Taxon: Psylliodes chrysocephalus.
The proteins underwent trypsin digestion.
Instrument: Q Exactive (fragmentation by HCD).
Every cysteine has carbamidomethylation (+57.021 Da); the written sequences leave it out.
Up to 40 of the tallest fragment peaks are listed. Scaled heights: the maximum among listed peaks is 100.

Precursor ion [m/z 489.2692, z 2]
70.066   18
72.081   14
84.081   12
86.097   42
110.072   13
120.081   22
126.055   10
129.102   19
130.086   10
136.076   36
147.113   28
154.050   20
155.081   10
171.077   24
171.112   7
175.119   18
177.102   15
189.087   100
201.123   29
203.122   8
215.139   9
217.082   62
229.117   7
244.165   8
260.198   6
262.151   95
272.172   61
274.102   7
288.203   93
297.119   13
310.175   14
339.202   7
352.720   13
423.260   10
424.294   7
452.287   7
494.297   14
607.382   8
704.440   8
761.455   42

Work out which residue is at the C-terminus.
K (lysine).

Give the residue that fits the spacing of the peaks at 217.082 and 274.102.
The gap comes to 57.020. The residue that fits is glycine (G), residue mass 57.021.

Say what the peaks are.
147.113 = y1 +K | 310.175 = y2 +Y | 423.260 = y3 +L | 494.297 = y4 +A | 607.382 = y5 +L | 704.440 = y6 +P | 352.720 = y6++ | 761.455 = y7 +G | 217.082 = b2 +SE | 274.102 = b3 +G | 129.102 = y1-H2O | 130.086 = y1-NH3 | 189.087 = a2 | 155.081 = internal GP | 339.202 = internal GPLA | 70.066 = P immonium | 84.081 = K-NH3 immonium | 86.097 = L/I immonium | 136.076 = Y immonium

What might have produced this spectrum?
SEGPLALYK (confidence 0.99)

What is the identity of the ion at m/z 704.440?
That's y6 at m/z 704.440, in other words the last 6 residues (PLALYK), charge 1+.

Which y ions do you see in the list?
y1, y2, y3, y4, y5, y6 and y7.

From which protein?
Congested-like trachea protein (PSYICH_LOCUS4585, A0A9P0GB69), residues 254 to 262.

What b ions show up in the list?
b2 and b3.